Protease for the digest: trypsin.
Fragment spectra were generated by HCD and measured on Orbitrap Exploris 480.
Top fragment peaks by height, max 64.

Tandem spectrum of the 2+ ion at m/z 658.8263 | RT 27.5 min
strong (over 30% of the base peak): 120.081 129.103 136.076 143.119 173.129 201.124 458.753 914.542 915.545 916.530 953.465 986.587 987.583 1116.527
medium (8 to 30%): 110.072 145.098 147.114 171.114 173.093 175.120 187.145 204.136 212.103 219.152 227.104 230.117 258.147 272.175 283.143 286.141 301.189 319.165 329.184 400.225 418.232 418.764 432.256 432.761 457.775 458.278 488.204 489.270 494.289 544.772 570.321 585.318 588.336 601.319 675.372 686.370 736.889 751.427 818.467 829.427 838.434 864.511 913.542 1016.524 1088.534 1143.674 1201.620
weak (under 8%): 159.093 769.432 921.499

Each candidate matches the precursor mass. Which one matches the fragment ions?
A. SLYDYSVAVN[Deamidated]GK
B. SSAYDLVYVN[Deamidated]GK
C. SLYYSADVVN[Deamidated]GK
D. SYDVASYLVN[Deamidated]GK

A, i.e. SLYDYSVAVN[Deamidated]GK.

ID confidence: very strong
Identified fragments: a_2 = 173.129, y_1-H2O = 129.103, imm. Y = 136.076, b_2 = 201.124, y_10 = 1116.527, y_9 = 953.465, y_8 = 838.434, y_7 = 675.372, y_3 = 319.165, y_5 = 489.270, y_7-H2O 2+ = 329.184, SVA internal = 258.147, y_4 = 418.232, y_1 = 147.114, y_2 = 204.136, y_6 = 588.336, AVN[Deamidated] internal = 286.141